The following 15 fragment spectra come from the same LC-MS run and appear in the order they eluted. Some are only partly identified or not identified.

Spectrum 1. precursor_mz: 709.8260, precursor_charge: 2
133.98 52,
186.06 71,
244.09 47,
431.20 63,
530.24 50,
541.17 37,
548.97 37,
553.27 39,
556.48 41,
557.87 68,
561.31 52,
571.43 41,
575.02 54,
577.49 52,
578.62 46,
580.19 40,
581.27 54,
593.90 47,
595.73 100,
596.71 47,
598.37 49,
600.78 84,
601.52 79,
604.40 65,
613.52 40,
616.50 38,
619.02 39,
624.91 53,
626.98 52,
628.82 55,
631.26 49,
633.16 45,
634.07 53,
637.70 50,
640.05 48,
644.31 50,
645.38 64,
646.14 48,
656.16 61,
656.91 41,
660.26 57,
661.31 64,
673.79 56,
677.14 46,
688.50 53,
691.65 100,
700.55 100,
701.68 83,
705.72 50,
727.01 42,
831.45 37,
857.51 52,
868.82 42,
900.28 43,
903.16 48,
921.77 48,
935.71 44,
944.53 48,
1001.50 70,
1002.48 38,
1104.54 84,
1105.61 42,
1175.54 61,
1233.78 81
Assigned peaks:
431.20	y3 +QQR
530.24	y4 +V
857.51	y7 +QQA
944.53	y8 +S
1001.50	y9 +G
1104.54	y10 +C
186.06	b2 +GQ
1002.48	y9 iso1
1105.61	y10 iso1
What it could be:
1) GQECGSQQAVQQR: confident
Calculated monoisotopic mass: 1417.6368 Da; Precursor mass error: +0.4 ppm; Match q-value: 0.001; Protein: Paladin (Pald1, P70261); Protein positions: 411-423; Taxon: Mus musculus

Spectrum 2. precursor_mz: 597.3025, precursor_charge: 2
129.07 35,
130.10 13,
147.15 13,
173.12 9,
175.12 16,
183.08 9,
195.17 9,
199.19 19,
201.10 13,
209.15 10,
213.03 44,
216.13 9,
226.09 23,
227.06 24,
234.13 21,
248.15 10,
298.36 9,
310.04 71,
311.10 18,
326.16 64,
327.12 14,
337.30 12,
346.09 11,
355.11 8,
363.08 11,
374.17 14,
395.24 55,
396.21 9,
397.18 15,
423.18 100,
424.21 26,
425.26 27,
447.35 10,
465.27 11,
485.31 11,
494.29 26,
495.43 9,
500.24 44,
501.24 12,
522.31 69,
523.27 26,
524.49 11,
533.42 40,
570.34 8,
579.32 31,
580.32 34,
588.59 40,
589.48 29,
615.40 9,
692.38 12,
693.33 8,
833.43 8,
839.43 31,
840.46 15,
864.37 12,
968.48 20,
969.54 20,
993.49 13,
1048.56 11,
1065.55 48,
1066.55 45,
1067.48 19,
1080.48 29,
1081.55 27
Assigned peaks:
147.15	y1 +K
234.13	y2 +S
465.27	y4 +CQ
579.32	y5 +N
692.38	y6 +I
839.43	y7 +F
968.48	y8 +E
1065.55	y9 +P
533.42	y9^2
226.09	b2 +KP
355.11	b3 +E
615.40	b5 +FI
129.07	y1-H2O
216.13	y2-H2O
209.15	b2-NH3
337.30	b3-H2O
485.31	b4-NH3
588.59	p-H2O^2
840.46	y7 iso1
What it could be:
1) KPEFINCQSK: confident
Calculated monoisotopic mass: 1192.5910 Da; Precursor mass error: -0.5 ppm; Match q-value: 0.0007; Protein: Syntaxin-binding protein 6 (Stxbp6, Q8R3T5); Protein positions: 138-147; Taxon: Mus musculus

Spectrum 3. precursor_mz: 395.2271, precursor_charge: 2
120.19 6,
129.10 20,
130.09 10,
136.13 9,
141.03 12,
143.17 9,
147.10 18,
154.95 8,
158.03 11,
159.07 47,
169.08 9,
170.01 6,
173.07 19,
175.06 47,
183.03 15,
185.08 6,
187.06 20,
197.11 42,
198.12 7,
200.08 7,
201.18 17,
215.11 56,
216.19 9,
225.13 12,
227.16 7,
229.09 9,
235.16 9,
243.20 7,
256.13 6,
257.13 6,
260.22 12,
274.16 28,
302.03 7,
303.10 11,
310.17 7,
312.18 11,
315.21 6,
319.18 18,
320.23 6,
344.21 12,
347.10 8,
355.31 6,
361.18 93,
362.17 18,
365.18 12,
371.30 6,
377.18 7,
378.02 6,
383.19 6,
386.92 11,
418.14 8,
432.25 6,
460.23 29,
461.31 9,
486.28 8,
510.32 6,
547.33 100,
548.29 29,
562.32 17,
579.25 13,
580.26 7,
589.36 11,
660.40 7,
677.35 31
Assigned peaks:
175.06	y1 +R
274.16	y2 +V
361.18	y3 +S
460.23	y4 +V
547.33	y5 +S
660.40	y6 +L
243.20	b2 +EL
158.03	y1-NH3
256.13	y2-H2O
257.13	y2-NH3
225.13	b2-H2O
312.18	b3-H2O
215.11	a2
362.17	y3 iso1
461.31	y4 iso1
548.29	y5 iso1
What it could be:
1) ELSVSVR: probable
2) QNLSSIK: unlikely
The evidence is split between these peptides.
Calculated monoisotopic mass: 788.4392 Da; Precursor mass error: +0.5 ppm

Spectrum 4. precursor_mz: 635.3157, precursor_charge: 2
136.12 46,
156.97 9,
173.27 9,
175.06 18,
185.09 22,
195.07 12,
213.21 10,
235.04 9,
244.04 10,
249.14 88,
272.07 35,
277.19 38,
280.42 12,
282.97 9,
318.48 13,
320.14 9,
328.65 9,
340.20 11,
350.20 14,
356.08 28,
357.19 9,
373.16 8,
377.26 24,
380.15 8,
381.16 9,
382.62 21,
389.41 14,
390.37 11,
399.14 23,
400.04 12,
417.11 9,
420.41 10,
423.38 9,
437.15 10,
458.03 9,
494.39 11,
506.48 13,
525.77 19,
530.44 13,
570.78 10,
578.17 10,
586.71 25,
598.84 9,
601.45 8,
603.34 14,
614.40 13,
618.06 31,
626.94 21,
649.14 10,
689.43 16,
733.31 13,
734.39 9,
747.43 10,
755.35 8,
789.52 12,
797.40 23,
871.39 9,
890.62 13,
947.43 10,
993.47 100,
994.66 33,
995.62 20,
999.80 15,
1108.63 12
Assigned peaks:
175.06	y1 +R
417.11	y3 +QN
530.44	y4 +I
601.45	y5 +A
789.52	y7 +TS
890.62	y8 +T
993.47	y9 +C
277.19	b2 +YI
380.15	b3 +C
272.07	y2-NH3
399.14	y3-H2O
249.14	a2
994.66	y9 iso1
What it could be:
1) YICTTSAIQNR: confident
Calculated monoisotopic mass: 1268.6183 Da; Precursor mass error: -1.2 ppm; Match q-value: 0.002; Protein: ATP-citrate synthase (Acly, Q91V92); Protein positions: 18-28; Taxon: Mus musculus

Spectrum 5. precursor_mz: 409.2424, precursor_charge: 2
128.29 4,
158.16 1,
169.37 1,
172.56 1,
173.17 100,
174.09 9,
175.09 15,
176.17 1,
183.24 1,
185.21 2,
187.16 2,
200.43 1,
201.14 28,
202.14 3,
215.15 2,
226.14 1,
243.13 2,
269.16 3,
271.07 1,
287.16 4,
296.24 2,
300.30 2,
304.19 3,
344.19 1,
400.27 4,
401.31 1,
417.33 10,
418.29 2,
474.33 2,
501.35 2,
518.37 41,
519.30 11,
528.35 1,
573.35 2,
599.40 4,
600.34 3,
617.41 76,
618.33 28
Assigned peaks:
175.09	y1 +R
304.19	y2 +E
417.33	y3 +L
518.37	y4 +T
617.41	y5 +V
201.14	b2 +SI
300.30	b3 +V
287.16	y2-NH3
501.35	y4-NH3
599.40	y5-H2O
173.17	a2
418.29	y3 iso1
519.30	y4 iso1
618.33	y5 iso1
What it could be:
1) SIVTLER: confident
Calculated monoisotopic mass: 816.4705 Da; Precursor mass error: -0.3 ppm; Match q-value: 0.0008; Protein: Myelin P2 protein (Pmp2, P24526); Protein positions: 83-89; Taxon: Mus musculus

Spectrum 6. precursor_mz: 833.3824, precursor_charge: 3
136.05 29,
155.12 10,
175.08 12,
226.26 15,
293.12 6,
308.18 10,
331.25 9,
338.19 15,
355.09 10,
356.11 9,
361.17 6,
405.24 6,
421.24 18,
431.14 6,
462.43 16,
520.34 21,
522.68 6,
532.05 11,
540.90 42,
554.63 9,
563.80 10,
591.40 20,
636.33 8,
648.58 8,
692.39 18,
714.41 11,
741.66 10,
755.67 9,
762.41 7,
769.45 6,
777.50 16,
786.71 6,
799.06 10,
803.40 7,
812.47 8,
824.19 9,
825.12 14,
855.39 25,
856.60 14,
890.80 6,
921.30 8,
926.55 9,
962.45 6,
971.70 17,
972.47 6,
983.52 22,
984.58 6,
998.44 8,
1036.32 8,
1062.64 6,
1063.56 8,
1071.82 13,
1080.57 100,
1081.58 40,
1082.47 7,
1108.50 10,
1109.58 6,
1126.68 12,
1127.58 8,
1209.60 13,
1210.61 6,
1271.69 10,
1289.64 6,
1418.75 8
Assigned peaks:
175.08	y1 +R
405.24	y3 +VM
462.43	y4 +G
692.39	y6 +TE
855.39	y7 +Y
926.55	y8 +A
983.52	y9 +G
1080.57	y10 +P
540.90	y10^2
1209.60	y11 +E
308.18	b3 +VAH
421.24	b4 +I
520.34	b5 +V
777.50	b8 +AGE
1126.68	b11 +M[Oxidation]DS
563.80	b11^2
1289.64	b12 +Y
1418.75	b13 +E
1062.64	y10-H2O
1063.56	y10-NH3
636.33	b12-H2O^2
591.40	b6 or y5
136.05	Imm-Y
984.58	y9 iso1
1081.58	y10 iso1
1127.58	b11 iso1
1210.61	y11 iso1
What it could be:
1) VAHIVAGEM[Oxidation]DSYEPGAYTEGVMR: confident
Calculated monoisotopic mass: 2497.1254 Da; Precursor mass error: +0.0 ppm; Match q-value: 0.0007; Protein: Catenin alpha-3 (Ctnna3, Q65CL1); Protein positions: 547-569; Taxon: Mus musculus

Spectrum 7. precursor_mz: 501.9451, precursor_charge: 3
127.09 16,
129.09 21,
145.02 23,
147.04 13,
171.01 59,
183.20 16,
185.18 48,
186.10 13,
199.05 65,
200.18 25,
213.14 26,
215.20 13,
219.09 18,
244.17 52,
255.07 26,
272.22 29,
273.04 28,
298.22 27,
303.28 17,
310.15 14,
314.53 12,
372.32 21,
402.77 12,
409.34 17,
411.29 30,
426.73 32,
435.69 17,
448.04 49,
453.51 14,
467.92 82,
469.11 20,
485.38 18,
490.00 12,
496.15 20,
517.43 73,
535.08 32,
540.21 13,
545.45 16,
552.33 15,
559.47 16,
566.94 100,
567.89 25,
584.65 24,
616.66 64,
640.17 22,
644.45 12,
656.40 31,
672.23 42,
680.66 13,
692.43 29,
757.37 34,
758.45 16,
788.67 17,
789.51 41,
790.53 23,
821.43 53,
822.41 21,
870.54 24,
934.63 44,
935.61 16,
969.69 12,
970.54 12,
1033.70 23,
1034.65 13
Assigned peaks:
147.04	y1 +K
303.28	y2 +R
545.45	y4 +EL
692.43	y5 +M[Oxidation]
821.43	y6 +E
934.63	y7 +I
467.92	y7^2
1033.70	y8 +V
517.43	y8^2
566.94	y9^2 +V
616.66	y10^2 +V
680.66	y11^2 +Q
145.02	b2 +GS
372.32	b4 +QV
129.09	y1-H2O
127.09	b2-H2O
255.07	b3-H2O
552.33	b6-H2O
411.29	y6^2 or y10^3
496.15	p-H2O^3
822.41	y6 iso1
935.61	y7 iso1
1034.65	y8 iso1
What it could be:
1) GSQVVVIEM[Oxidation]ELRK: confident
Calculated monoisotopic mass: 1502.8127 Da; Precursor mass error: +0.5 ppm; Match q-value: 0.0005; Protein: Myelin protein P0 (Mpz, A0A5F8MPM4); Protein positions: 267-279; Taxon: Mus musculus

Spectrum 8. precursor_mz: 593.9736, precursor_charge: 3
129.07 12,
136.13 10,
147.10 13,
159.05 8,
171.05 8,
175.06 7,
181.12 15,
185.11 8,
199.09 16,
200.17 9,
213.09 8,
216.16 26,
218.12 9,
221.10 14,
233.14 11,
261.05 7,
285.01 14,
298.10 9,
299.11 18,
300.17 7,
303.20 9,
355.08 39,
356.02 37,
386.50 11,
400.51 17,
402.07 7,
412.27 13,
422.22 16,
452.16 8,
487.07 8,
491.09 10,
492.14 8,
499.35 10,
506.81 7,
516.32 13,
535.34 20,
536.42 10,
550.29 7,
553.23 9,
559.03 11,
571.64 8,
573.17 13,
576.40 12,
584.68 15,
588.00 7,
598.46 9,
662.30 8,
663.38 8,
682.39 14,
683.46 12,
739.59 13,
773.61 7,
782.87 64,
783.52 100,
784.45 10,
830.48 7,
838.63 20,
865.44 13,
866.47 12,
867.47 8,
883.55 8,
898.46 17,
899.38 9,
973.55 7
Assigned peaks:
147.10	y1 +K
218.12	y2 +A
422.22	y4 +CT
535.34	y5 +I
682.39	y6 +F
739.59	y14^2
782.87	y15^2 +S
216.16	b2 +SQ
303.20	b3 +S
898.46	b9
865.44	y8-NH3
199.09	b2-NH3
499.35	y9^2 or b10^2
783.52	y7 or b8
588.00	p-H2O^3
899.38	b9 iso1
What it could be:
1) SQSVRPGADVTFICTAK: confident
Calculated monoisotopic mass: 1778.8985 Da; Precursor mass error: +0.3 ppm; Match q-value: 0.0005; Protein: Basement membrane-specific heparan sulfate proteoglycan core protein (Hspg2, Q05793); Protein positions: 1779-1795; Taxon: Mus musculus

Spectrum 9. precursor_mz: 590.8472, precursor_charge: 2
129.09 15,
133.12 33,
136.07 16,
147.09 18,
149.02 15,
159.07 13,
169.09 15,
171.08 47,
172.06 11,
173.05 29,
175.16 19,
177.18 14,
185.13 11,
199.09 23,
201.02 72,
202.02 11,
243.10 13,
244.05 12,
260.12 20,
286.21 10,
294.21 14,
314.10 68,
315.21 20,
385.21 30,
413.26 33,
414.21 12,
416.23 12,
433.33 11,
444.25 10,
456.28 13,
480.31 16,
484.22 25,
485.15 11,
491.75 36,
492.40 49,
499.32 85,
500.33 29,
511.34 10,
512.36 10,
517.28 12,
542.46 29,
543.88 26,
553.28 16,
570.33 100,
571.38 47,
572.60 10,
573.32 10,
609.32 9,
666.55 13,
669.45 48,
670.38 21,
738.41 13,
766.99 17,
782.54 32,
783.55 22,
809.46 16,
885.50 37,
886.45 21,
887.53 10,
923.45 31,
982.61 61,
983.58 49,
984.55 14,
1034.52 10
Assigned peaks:
175.16	y1 +R
499.32	y5
570.33	y6 +A
669.45	y7 +V
782.54	y8 +L
885.50	y9 +C
982.61	y10 +P
491.75	y10^2
199.09	b2 +VV
512.36	b5 +PCL
385.21	y4-NH3
171.08	a2
484.22	a5
500.33	y5 iso1
571.38	y6 iso1
670.38	y7 iso1
886.45	y9 iso1
What it could be:
1) VVPCLVAPVAGR: confident
Calculated monoisotopic mass: 1179.6798 Da; Precursor mass error: +0.0 ppm; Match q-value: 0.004; Protein: Filamin-B (Flnb, Q80X90); Protein positions: 988-999; Taxon: Mus musculus

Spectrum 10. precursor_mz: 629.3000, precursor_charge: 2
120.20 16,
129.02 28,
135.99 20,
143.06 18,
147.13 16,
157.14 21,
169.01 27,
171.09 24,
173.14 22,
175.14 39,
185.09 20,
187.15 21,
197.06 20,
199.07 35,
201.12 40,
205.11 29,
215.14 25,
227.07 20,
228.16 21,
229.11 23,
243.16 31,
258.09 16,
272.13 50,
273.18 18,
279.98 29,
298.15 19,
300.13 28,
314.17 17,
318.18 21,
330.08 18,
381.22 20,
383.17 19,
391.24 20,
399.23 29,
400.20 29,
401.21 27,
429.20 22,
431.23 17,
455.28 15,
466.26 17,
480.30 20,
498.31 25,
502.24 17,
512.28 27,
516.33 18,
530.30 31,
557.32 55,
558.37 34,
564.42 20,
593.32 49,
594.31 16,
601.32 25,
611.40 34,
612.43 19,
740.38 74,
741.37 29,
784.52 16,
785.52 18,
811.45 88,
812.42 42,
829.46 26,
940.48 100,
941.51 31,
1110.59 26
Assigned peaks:
175.14	y1 +R
391.24	y3 +CL
593.32	y5 +SD
740.38	y6 +F
811.45	y7 +A
940.48	y8 +E
1110.59	y10 +GI
205.11	b2 +FG
318.18	b3 +I
157.14	y1-H2O
187.15	b2-H2O
300.13	b3-H2O
429.20	b4-H2O
594.31	y5 iso1
741.37	y6 iso1
812.42	y7 iso1
941.51	y8 iso1
What it could be:
1) FGIEAFSDCLR: confident
Calculated monoisotopic mass: 1256.5860 Da; Precursor mass error: -0.4 ppm; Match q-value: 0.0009; Protein: D-beta-hydroxybutyrate dehydrogenase, mitochondrial (Bdh1, Q80XN0); Protein positions: 213-223; Taxon: Mus musculus

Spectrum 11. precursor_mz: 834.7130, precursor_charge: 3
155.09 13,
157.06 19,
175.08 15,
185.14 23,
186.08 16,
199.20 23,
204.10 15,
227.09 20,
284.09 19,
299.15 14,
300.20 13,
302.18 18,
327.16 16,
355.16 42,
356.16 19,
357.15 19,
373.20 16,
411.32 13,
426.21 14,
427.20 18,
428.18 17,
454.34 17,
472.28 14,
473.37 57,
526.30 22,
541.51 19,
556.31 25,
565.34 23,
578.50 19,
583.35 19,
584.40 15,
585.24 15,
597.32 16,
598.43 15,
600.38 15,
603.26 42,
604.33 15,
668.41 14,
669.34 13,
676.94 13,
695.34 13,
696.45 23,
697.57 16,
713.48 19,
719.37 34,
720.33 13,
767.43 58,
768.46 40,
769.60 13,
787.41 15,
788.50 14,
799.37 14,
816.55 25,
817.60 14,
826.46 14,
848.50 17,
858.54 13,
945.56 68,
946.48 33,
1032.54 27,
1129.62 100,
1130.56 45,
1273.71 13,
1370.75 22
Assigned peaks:
175.08	y1 +R
556.31	y4 +SFF
719.37	y5 +Y
848.50	y6 +E
945.56	y7 +P
473.37	y7^2
1032.54	y8 +S
1129.62	y9 +P
565.34	y9^2
1273.71	y11 +GS
787.41	y14^2 +QGD
302.18	b3 +EGD
373.20	b4 +A
472.28	b5 +V
600.38	b6 +Q
713.48	b7 +L
826.46	b8 +L
284.09	b3-H2O
355.16	b4-H2O
454.34	b5-H2O
583.35	b6-NH3
696.45	b7-NH3
720.33	y5 iso1
946.48	y7 iso1
1130.56	y9 iso1
What it could be:
1) EGDAVQLLCQGDGSPSPEYSFFR: confident
Calculated monoisotopic mass: 2501.1169 Da; Precursor mass error: +0.1 ppm; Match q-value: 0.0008; Protein: Basal cell adhesion molecule (Bcam, Q9R069); Protein positions: 276-298; Taxon: Mus musculus

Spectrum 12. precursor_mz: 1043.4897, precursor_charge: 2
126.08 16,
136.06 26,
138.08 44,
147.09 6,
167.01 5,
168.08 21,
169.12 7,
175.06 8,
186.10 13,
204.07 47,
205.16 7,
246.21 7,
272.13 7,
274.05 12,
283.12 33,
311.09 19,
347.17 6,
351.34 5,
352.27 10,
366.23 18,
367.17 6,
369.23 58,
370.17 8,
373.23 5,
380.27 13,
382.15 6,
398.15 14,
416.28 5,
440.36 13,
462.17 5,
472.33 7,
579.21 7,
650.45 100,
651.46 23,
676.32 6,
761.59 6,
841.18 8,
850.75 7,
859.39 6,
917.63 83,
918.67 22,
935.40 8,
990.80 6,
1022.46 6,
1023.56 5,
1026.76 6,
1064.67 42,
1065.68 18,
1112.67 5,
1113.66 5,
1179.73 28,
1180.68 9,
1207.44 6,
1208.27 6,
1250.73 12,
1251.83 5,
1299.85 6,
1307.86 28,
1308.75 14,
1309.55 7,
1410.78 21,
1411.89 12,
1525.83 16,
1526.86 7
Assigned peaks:
175.06	y1 +R
272.13	y2 +P
369.23	y3 +P
440.36	y4 +A
650.45	y6 +PL
917.63	y9 +PGI
1064.67	y10 +F
1179.73	y11 +D
1250.73	y12 +A
1307.86	y13 +G
1410.78	y14 +C
1525.83	y15 +D
311.09	b2 +YF
398.15	b3 +S
676.32	b5 +YD
1022.46	b9
351.34	y3-H2O
352.27	y3-NH3
380.27	b3-H2O
283.12	a2
651.46	y6 iso1
918.67	y9 iso1
1065.68	y10 iso1
1180.68	y11 iso1
1251.83	y12 iso1
1308.75	y13 iso1
1411.89	y14 iso1
1526.86	y15 iso1
What it could be:
1) YFSYDCGADFPGIPLAPPR: confident
Calculated monoisotopic mass: 2084.9666 Da; Precursor mass error: -0.8 ppm; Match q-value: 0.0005; Protein: Laminin subunit beta-2 (Lamb2, Q61292); Protein positions: 180-198; Taxon: Mus musculus

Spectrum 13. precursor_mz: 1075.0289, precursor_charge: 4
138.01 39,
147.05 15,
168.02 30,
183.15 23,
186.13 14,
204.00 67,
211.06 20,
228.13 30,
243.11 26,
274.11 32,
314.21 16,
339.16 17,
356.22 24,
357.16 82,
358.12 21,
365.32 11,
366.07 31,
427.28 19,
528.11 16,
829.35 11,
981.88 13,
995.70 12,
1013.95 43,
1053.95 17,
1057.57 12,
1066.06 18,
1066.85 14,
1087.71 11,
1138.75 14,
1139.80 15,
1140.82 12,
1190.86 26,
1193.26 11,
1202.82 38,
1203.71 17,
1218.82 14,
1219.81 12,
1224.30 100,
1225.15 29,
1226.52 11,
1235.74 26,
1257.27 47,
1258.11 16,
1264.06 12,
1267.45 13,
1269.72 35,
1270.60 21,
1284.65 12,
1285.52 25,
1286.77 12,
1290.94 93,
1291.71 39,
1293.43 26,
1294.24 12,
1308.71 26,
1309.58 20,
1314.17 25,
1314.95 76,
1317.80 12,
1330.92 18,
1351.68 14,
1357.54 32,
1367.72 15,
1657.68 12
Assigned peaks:
147.05	y1 +K
357.16	y3 +PL
829.35	y7
1138.75	y10 +PIV
1285.52	y11 +M[Oxidation]
1066.06	y19^2
1190.86	y32^3
1224.30	y33^3 +T
1257.27	y34^3 +V
1290.94	y35^3 +T
1314.95	y36^3 +A
1357.54	y37^3 +Q
228.13	b2 +LN
356.22	b3 +Q
427.28	b4 +A
528.11	b5 +T
1264.06	b24^2
1053.95	b29^3
243.11	y2-NH3
211.06	b2-NH3
339.16	b3-NH3 or y3-H2O
358.12	y3 iso1
What it could be:
1) LNQATVTSNRPGLFYGQCSEICGSNHSFM[Oxidation]PIVLEMVPLK: likely
2) LNQATVTSNRPGLFYGQCSEICGSNHSFMPIVLEM[Oxidation]VPLK: unlikely
These differ only in where the modification sits.

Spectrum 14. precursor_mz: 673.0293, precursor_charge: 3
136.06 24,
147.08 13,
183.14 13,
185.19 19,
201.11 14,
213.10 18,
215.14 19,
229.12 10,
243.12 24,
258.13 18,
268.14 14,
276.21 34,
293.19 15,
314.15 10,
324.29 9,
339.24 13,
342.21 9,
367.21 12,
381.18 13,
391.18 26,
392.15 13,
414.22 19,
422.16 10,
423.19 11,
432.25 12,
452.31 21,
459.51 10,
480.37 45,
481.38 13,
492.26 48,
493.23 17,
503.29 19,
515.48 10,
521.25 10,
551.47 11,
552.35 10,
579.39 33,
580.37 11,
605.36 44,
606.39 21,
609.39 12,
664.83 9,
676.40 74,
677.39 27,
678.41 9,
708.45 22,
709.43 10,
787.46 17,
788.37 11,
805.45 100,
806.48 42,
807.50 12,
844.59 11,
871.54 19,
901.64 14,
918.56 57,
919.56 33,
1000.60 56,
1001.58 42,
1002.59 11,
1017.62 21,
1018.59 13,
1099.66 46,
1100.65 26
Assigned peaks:
147.08	y1 +K
276.21	y2 +E
391.18	y3 +D
492.26	y4 +T
605.36	y5 +L
676.40	y6 +A
805.45	y7 +E
918.56	y8 +L
1017.62	y9 +V
367.21	b4
480.37	b5 +L
579.39	b6 +V
708.45	b7 +E
1000.60	b9 +YE
1099.66	b10 +V
787.46	y7-H2O
551.47	a6
871.54	b8 or b16^2
136.06	Imm-Y
481.38	b5 iso1
493.23	y4 iso1
580.37	b6 iso1
606.39	y5 iso1
677.39	y6 iso1
709.43	b7 iso1
806.48	y7 iso1
919.56	y8 iso1
1001.58	b9 iso1
1018.59	y9 iso1
1100.65	b10 iso1
What it could be:
1) VGPLLVEYEVLEALTDEK: confident
Calculated monoisotopic mass: 2016.0667 Da; Precursor mass error: -0.3 ppm; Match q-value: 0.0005; Protein: Erythrocyte membrane protein band 4.1 like 3 (Epb41l3, A0A5F8MPE1); Protein positions: 624-641; Taxon: Mus musculus

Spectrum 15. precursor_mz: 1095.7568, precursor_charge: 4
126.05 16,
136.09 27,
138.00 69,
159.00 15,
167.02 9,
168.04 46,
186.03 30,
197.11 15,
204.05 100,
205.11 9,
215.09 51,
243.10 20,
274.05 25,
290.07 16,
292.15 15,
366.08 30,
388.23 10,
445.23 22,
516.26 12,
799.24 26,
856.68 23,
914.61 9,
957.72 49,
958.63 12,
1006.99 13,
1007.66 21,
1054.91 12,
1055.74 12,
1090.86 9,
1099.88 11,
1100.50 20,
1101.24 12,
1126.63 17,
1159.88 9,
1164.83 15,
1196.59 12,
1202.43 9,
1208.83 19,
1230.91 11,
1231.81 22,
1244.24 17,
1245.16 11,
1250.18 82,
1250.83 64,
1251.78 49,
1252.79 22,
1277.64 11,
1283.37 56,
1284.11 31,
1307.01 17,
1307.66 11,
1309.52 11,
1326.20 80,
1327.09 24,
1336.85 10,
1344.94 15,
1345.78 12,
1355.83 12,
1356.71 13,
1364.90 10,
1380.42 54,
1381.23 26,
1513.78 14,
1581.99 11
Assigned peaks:
799.24	y13^2
856.68	y14^2 +D
957.72	y16^2 +SD
1006.99	y17^2 +V
1164.83	y19^2 +EW
1344.94	y22^2 +WSS
1581.99	y26^2
1054.91	y26^3
1250.18	y32^3
1380.42	y36^3
243.10	b2 +EI
1355.83	b13
1277.64	b23^2
1364.90	b35^3
388.23	b3-H2O
445.23	b4-H2O
516.26	b5-H2O
215.09	a2
1283.37	y33^3 or b33-H2O^3
136.09	Imm-Y
159.00	Imm-W
What it could be:
1) EIYGAVGSQVTLHCSFWSSEWVSDDISFTWRYQPEGGR: probable
Calculated monoisotopic mass: 4379.0018 Da; Precursor mass error: -0.9 ppm; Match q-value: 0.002; Protein: Myelin protein P0 (Mpz, P27573); Protein positions: 37-74; Taxon: Mus musculus

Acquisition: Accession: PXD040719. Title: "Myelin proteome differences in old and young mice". The sample originates from Mus musculus. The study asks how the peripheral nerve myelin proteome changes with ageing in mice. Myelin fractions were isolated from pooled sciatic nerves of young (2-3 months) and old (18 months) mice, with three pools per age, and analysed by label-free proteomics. Sample details: strain: C57BL/6J; material: sciatic nerve myelin fraction (pooled nerves); extract: myelin isolated by sucrose gradient ultracentrifugation. Protein digestion was performed with trypsin. MS2 spectra: HCD, acquired on Orbitrap Fusion Lumos. Low-resolution MS/MS; allow 0.5 m/z on fragment masses.